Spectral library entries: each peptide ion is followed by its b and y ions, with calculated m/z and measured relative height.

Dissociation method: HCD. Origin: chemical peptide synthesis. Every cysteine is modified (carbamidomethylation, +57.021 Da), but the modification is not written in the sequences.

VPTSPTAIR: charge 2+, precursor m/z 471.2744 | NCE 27
m/z: 421.740, rel: 100, id: y(8)++
m/z: 745.420, rel: 27, id: y(7)+
m/z: 557.341, rel: 20, id: y(5)+
m/z: 644.373, rel: 19, id: y(6)+
m/z: 197.128, rel: 9, id: b(2)+
m/z: 279.174, rel: 7, id: y(5)++
m/z: 842.473, rel: 7, id: y(8)+
m/z: 298.176, rel: 3, id: b(3)+
m/z: 175.119, rel: 2, id: y(1)+
m/z: 385.208, rel: 2, id: b(4)+
m/z: 322.690, rel: 1, id: y(6)++
m/z: 460.288, rel: 1, id: y(4)+

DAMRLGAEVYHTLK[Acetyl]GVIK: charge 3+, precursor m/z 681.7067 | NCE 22
m/z: 892.462, rel: 100, id: b(16)++
m/z: 622.298, rel: 85, id: b(11)++
m/z: 949.004, rel: 64, id: b(17)++
m/z: 800.524, rel: 47, id: y(7)+
m/z: 672.822, rel: 44, id: b(12)++
m/z: 469.295, rel: 37, id: y(8)++
m/z: 1106.530, rel: 36, id: b(10)+
m/z: 147.113, rel: 34, id: y(1)+
m/z: 600.361, rel: 32, id: y(10)++
m/z: 814.417, rel: 27, id: b(14)++
m/z: 943.467, rel: 23, id: b(9)+
m/z: 550.827, rel: 14, id: y(9)++
m/z: 844.398, rel: 13, id: b(8)+
m/z: 937.583, rel: 11, id: y(8)+
m/z: 260.197, rel: 10, id: y(2)+
m/z: 416.287, rel: 8, id: y(4)+

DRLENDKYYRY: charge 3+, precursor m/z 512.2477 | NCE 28
m/z: 664.309, rel: 100, id: y(4)+
m/z: 501.246, rel: 64, id: y(3)+
m/z: 182.081, rel: 57, id: y(1)+
m/z: 743.332, rel: 46, id: b(6)+
m/z: 514.262, rel: 29, id: b(4)+
m/z: 628.305, rel: 29, id: b(5)+
m/z: 396.706, rel: 26, id: y(5)++
m/z: 517.749, rel: 18, id: b(8)++
m/z: 511.241, rel: 15, id: y(7)++
m/z: 332.658, rel: 13, id: y(4)++
m/z: 385.219, rel: 12, id: b(3)+
m/z: 338.182, rel: 9, id: y(2)+
m/z: 871.427, rel: 9, id: b(7)+
m/z: 632.304, rel: 7, id: y(9)++
m/z: 272.135, rel: 6, id: b(2)+
m/z: 454.219, rel: 6, id: y(6)++
m/z: 792.404, rel: 5, id: y(5)+
m/z: 436.217, rel: 4, id: b(7)++
m/z: 257.635, rel: 2, id: b(4)++
m/z: 372.170, rel: 2, id: b(6)++
m/z: 575.762, rel: 1, id: y(8)++
m/z: 907.431, rel: 1, id: y(6)+

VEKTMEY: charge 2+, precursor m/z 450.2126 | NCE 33
m/z: 182.081, rel: 100, id: y(1)+
m/z: 671.307, rel: 50, id: y(5)+
m/z: 800.349, rel: 38, id: y(6)+
m/z: 229.118, rel: 23, id: b(2)+
m/z: 458.261, rel: 16, id: b(4)+
m/z: 311.124, rel: 10, id: y(2)+
m/z: 718.344, rel: 9, id: b(6)+
m/z: 357.213, rel: 7, id: b(3)+
m/z: 442.164, rel: 7, id: y(3)+
m/z: 543.212, rel: 5, id: y(4)+

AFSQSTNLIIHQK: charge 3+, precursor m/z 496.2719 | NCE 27
m/z: 634.852, rel: 100, id: y(11)++
m/z: 525.314, rel: 40, id: y(4)+
m/z: 219.113, rel: 25, id: b(2)+
m/z: 412.230, rel: 24, id: y(3)+
m/z: 638.398, rel: 24, id: y(5)+
m/z: 1053.605, rel: 24, id: y(9)+
m/z: 527.306, rel: 22, id: y(9)++
m/z: 275.171, rel: 12, id: y(2)+
m/z: 591.336, rel: 11, id: y(10)++
m/z: 708.386, rel: 9, id: y(12)++
m/z: 751.482, rel: 9, id: y(6)+
m/z: 865.525, rel: 9, id: y(7)+
m/z: 966.573, rel: 9, id: y(8)+
m/z: 147.113, rel: 4, id: y(1)+
m/z: 306.145, rel: 4, id: b(3)+
m/z: 319.703, rel: 3, id: y(5)++
m/z: 483.790, rel: 3, id: y(8)++
m/z: 736.326, rel: 3, id: b(7)+
m/z: 263.161, rel: 2, id: y(4)++
m/z: 376.245, rel: 2, id: y(6)++
m/z: 433.266, rel: 2, id: y(7)++
m/z: 849.410, rel: 2, id: b(8)+

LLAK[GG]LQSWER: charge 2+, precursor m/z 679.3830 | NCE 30
m/z: 818.416, rel: 100, id: y(6)+
m/z: 1131.591, rel: 67, id: y(8)+
m/z: 705.331, rel: 62, id: y(5)+
m/z: 566.299, rel: 52, id: y(8)++
m/z: 577.273, rel: 46, id: y(4)+
m/z: 227.175, rel: 40, id: b(2)+
m/z: 1060.553, rel: 30, id: y(7)+
m/z: 622.841, rel: 28, id: y(9)++
m/z: 530.780, rel: 22, id: y(7)++
m/z: 540.350, rel: 18, id: b(4)+
m/z: 175.119, rel: 16, id: y(1)+
m/z: 490.241, rel: 13, id: y(3)+
m/z: 653.434, rel: 11, id: b(5)+
m/z: 304.162, rel: 10, id: y(2)+
m/z: 298.213, rel: 7, id: b(3)+
m/z: 781.493, rel: 4, id: b(6)+
m/z: 1244.675, rel: 4, id: y(9)+
m/z: 868.525, rel: 2, id: b(7)+
m/z: 1054.604, rel: 1, id: b(8)+
m/z: 1183.647, rel: 1, id: b(9)+

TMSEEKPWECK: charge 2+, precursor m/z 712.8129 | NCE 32
m/z: 719.318, rel: 100, id: y(5)+
m/z: 1192.530, rel: 51, id: y(9)+
m/z: 307.143, rel: 45, id: y(2)+
m/z: 596.769, rel: 35, id: y(9)++
m/z: 233.095, rel: 30, id: b(2)+
m/z: 847.413, rel: 19, id: y(6)+
m/z: 976.456, rel: 16, id: y(7)+
m/z: 147.113, rel: 11, id: y(1)+
m/z: 436.186, rel: 11, id: y(3)+
m/z: 662.289, rel: 11, id: y(10)++
m/z: 320.127, rel: 10, id: b(3)+
m/z: 1105.498, rel: 10, id: y(8)+
m/z: 622.265, rel: 9, id: y(4)+
m/z: 1118.482, rel: 6, id: b(9)+
m/z: 449.170, rel: 5, id: b(4)+
m/z: 578.213, rel: 5, id: b(5)+
m/z: 488.731, rel: 3, id: y(7)++
m/z: 553.253, rel: 3, id: y(8)++
m/z: 706.308, rel: 2, id: b(6)+
m/z: 803.360, rel: 2, id: b(7)+
m/z: 989.440, rel: 2, id: b(8)+
m/z: 1323.571, rel: 2, id: y(10)+
m/z: 424.210, rel: 1, id: y(6)++

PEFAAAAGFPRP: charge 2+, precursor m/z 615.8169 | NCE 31
m/z: 227.103, rel: 100, id: b(2)+
m/z: 1004.531, rel: 84, id: y(10)+
m/z: 715.389, rel: 54, id: y(7)+
m/z: 786.426, rel: 48, id: y(8)+
m/z: 116.071, rel: 43, id: y(1)+
m/z: 857.463, rel: 38, id: y(9)+
m/z: 644.352, rel: 37, id: y(6)+
m/z: 374.171, rel: 33, id: b(3)+
m/z: 573.314, rel: 29, id: y(5)+
m/z: 1133.574, rel: 21, id: y(11)+
m/z: 445.208, rel: 17, id: b(4)+
m/z: 369.224, rel: 12, id: y(3)+

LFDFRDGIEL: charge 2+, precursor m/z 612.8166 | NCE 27
m/z: 964.473, rel: 100, id: y(8)+
m/z: 261.160, rel: 22, id: b(2)+
m/z: 1093.531, rel: 22, id: b(9)+
m/z: 547.269, rel: 19, id: b(9)++
m/z: 132.102, rel: 15, id: y(1)+
m/z: 1111.542, rel: 15, id: y(9)+
m/z: 849.446, rel: 12, id: y(7)+
m/z: 376.187, rel: 9, id: b(3)+
m/z: 482.748, rel: 9, id: b(8)++
m/z: 851.405, rel: 7, id: b(7)+
m/z: 794.383, rel: 5, id: b(6)+

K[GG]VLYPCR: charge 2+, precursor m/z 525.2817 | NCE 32
m/z: 708.350, rel: 100, id: y(5)+
m/z: 432.202, rel: 44, id: y(3)+
m/z: 595.266, rel: 36, id: y(4)+
m/z: 807.418, rel: 21, id: y(6)+
m/z: 455.298, rel: 10, id: b(3)+
m/z: 342.214, rel: 9, id: b(2)+
m/z: 175.119, rel: 6, id: y(1)+
m/z: 618.361, rel: 6, id: b(4)+
m/z: 335.150, rel: 2, id: y(2)+

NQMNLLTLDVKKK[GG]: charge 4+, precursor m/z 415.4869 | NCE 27
m/z: 473.290, rel: 100, id: y(7)++
m/z: 601.276, rel: 39, id: b(5)+
m/z: 731.441, rel: 34, id: y(5)+
m/z: 529.832, rel: 31, id: y(8)++
m/z: 488.192, rel: 29, id: b(4)+
m/z: 422.766, rel: 24, id: y(6)++
m/z: 243.109, rel: 17, id: b(2)+
m/z: 308.711, rel: 14, id: y(4)++
m/z: 366.224, rel: 14, id: y(5)++
m/z: 945.573, rel: 12, id: y(7)+
m/z: 389.251, rel: 11, id: y(2)+
m/z: 616.414, rel: 10, id: y(4)+
m/z: 374.149, rel: 8, id: b(3)+
m/z: 517.346, rel: 8, id: y(3)+
m/z: 261.156, rel: 5, id: y(1)+
m/z: 844.525, rel: 5, id: y(6)+

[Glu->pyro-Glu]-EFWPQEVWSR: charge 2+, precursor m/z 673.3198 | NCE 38
m/z: 901.453, rel: 100, id: y(7)+
m/z: 676.341, rel: 55, id: y(5)+
m/z: 804.400, rel: 54, id: y(6)+
m/z: 547.299, rel: 41, id: y(4)+
m/z: 448.230, rel: 34, id: y(3)+
m/z: 175.119, rel: 33, id: y(1)+
m/z: 451.230, rel: 23, id: y(7)++
m/z: 262.151, rel: 21, id: y(2)+
m/z: 445.187, rel: 9, id: b(3)+

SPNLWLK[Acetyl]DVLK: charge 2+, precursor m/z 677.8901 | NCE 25
m/z: 943.561, rel: 100, id: y(7)+
m/z: 757.482, rel: 55, id: y(6)+
m/z: 412.219, rel: 46, id: b(4)+
m/z: 644.398, rel: 30, id: y(5)+
m/z: 634.374, rel: 28, id: y(10)++
m/z: 598.298, rel: 22, id: b(5)+
m/z: 1056.645, rel: 21, id: y(8)+
m/z: 1170.688, rel: 18, id: y(9)+
m/z: 299.135, rel: 15, id: b(3)+
m/z: 474.292, rel: 13, id: y(4)+
m/z: 185.092, rel: 12, id: b(2)+
m/z: 711.382, rel: 11, id: b(6)+
m/z: 585.848, rel: 10, id: y(9)++
m/z: 147.113, rel: 9, id: y(1)+
m/z: 260.197, rel: 8, id: y(2)+
m/z: 1095.583, rel: 7, id: b(9)+
m/z: 359.265, rel: 6, id: y(3)+
m/z: 881.488, rel: 6, id: b(7)+
m/z: 1208.667, rel: 6, id: b(10)+
m/z: 996.515, rel: 5, id: b(8)+
m/z: 472.284, rel: 4, id: y(7)++
m/z: 528.826, rel: 2, id: y(8)++